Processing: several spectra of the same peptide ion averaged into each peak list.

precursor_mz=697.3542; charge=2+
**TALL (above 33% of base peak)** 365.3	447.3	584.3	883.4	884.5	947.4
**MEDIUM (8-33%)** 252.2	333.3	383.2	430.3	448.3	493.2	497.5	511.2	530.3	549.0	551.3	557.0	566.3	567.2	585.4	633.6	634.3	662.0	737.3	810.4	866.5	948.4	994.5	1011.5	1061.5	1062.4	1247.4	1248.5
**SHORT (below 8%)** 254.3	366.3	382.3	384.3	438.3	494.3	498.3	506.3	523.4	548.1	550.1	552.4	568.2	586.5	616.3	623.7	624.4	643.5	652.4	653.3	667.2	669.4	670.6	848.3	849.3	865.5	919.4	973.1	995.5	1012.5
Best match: Q(-17.03)GITQWIHNWK, 99%
PTMs: cyclisation to pyroglutamate on Q1; Share of listed intensity explained: 69%; Cleavages seen: 6 of 10; Order not fixed by the main ion series: Q1-I3, W6-I7, W10-K11
Labelled peaks: y2 (333.3), b4-H2O (365.3), b4 (383.2), b4 M+1 (384.3), y3 (447.3), y3 M+1 (448.3), b5-H2O (493.2), y7++ (506.3), b5 (511.2), y8++ (557.0), y4-H2O (566.3), y4 (584.3), y4 M+1 (585.4), a6 (669.4), b7 (810.4), y6-H2O (865.5), y6-NH3 (866.5), y6 (883.4), y6 M+1 (884.5), a8 (919.4), b8 (947.4), b8 M+1 (948.4), y7-NH3 (994.5), y7-NH3 M+1 (995.5), y7 (1011.5), y7 M+1 (1012.5), b9 (1061.5), b9 M+1 (1062.4)

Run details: The analysed material came from Escherichia coli. Tandem mass spectra were obtained by CID. The fragment scans are low resolution (about ±0.5 m/z).